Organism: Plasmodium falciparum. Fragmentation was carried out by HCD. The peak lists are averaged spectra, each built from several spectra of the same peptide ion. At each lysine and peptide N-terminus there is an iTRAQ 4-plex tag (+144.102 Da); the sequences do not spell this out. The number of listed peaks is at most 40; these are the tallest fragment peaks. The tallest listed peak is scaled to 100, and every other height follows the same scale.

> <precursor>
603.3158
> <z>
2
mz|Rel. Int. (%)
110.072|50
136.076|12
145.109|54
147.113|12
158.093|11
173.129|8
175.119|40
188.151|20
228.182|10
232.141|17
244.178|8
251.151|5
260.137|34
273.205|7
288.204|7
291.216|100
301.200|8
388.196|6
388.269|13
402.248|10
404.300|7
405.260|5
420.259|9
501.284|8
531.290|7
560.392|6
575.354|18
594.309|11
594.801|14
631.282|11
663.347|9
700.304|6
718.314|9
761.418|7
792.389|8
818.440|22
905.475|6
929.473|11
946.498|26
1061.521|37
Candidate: DQGGESLSLR 0.99
Formula: C46[13C]3H84N15[15N]O19
Share of listed intensity explained: 45%
Backbone bonds with an ion: 7 of 9
Residues the ladder does not order: G4-E5, L7-S8
Fragment matches: 175.119: y1; 288.204: y2; 575.354: y5; 761.418: y7; 818.440: y8; 946.498: y9; 260.137: b1; 388.196: b2; 631.282: b5; 718.314: b6; 158.093: y1-NH3; 929.473: y9-NH3; 700.304: b6-H2O; 232.141: a1; 594.309: precursor-H2O 2+; 594.801: precursor-NH3 2+; 145.109: cleaved tag